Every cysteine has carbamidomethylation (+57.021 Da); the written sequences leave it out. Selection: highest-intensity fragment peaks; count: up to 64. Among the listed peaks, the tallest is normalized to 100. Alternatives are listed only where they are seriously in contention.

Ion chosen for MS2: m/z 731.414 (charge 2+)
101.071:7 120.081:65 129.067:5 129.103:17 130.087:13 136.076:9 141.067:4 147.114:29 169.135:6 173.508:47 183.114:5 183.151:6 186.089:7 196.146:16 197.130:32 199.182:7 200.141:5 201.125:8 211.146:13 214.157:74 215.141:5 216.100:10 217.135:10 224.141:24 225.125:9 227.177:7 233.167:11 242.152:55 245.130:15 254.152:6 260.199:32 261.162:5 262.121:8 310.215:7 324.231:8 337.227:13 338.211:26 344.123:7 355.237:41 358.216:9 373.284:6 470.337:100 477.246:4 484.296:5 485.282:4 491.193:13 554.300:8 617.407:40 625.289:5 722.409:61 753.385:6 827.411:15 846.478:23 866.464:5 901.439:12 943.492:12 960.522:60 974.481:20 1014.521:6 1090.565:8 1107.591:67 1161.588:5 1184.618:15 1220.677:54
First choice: QLLFNNDFPLLK (near certain)
Elemental formula: C70H108N16O18 | Share of listed intensity explained: 83% | Bond coverage: 9 of 11 | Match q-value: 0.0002 | From protein: Exosome complex component RRP40 (RRP40, Q08285) | Residues: 165-176 | Taxon: Saccharomyces cerevisiae | Measured neutral mass: 1460.813 Da | Stretches of unproven order: Q1-L2, N6-D7
Explained peaks: y1 = 147.114, y2 = 260.199, y3 = 373.284, y4 = 470.337, y5 = 617.407, y7 = 846.478, y8 = 960.522, y9 = 1107.591, y9^2+ = 554.300, y10 = 1220.677, b2 = 242.152, b3 = 355.237, y1-H2O = 129.103, y1-NH3 = 130.087, y8-NH3 = 943.492, y9-NH3 = 1090.565, b2-H2O = 224.141, b2-NH3 = 225.125, b3-H2O = 337.227, b3-NH3 = 338.211, b4-H2O = 484.296, b4-NH3 = 485.282, b7-H2O = 827.411, b8-H2O = 974.481, b10-H2O = 1184.618, a1 = 101.071, a2 = 214.157, p-H2O^2+ = 722.409, int PL-CO = 183.151, int LL-CO = 199.182, int PL = 211.146, int FP-CO = 217.135, int LL = 227.177, int LF-CO = 233.167, int FP = 245.130, int LF = 261.162, int FN = 262.121, int PLL = 324.231, int NND = 344.123, int FPL = 358.216, int FNND = 491.193, imm(F) = 120.081

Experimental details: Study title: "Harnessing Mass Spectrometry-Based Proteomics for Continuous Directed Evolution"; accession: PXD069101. Taxon: Saccharomyces cerevisiae. Experimental condition: method: nano C18 LC, Orbitrap Fusion DDA, label-free. The protease here was trypsin. Spectra were acquired by HCD fragmentation.